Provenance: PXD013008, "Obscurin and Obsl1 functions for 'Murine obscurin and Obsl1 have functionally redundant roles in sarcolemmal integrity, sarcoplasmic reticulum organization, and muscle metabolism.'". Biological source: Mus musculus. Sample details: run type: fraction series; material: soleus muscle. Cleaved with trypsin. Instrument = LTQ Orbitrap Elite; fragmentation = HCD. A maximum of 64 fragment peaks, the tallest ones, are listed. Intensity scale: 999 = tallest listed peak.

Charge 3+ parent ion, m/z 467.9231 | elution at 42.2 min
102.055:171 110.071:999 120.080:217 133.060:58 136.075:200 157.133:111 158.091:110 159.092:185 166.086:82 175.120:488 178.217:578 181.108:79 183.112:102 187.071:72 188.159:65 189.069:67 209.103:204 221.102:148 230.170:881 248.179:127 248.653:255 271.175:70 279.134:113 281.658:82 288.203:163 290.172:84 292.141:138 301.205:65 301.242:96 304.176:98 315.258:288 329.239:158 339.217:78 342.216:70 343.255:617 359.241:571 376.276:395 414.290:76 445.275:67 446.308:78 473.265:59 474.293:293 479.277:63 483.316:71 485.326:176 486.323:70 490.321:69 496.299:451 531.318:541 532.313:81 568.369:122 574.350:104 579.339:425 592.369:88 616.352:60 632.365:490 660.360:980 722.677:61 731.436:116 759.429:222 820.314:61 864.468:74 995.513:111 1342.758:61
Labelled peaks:
102.055,imm. E
110.071,imm. H
158.091,y1-17
175.120,y1
181.108,int HA-28
187.071,int GE
189.069,int MG
209.103,int HA
230.170,tag ion
248.653,y4(2+)
271.175,y2-17
288.203,y2
315.258,a1
342.216,y3-17
343.255,b1
359.241,y3
474.293,b2
479.277,y4-17
496.299,y4
531.318,b3
579.339,y5-64
632.365,a4
660.360,b4
731.436,a5
759.429,b5
864.468,y8-64
995.513,y9-64
Matches:
* (+229.16)-IMGEVM(+15.99)HALR - 0.99
Molecular formula: C57[13C]4H105N16[15N]O16S2
Error: +0.3 ppm
Bonds covered: 9 of 9
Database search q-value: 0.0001
Protein match: LIM domain-binding protein 3 (Ldb3, Q9JKS4)
Residues: 613-622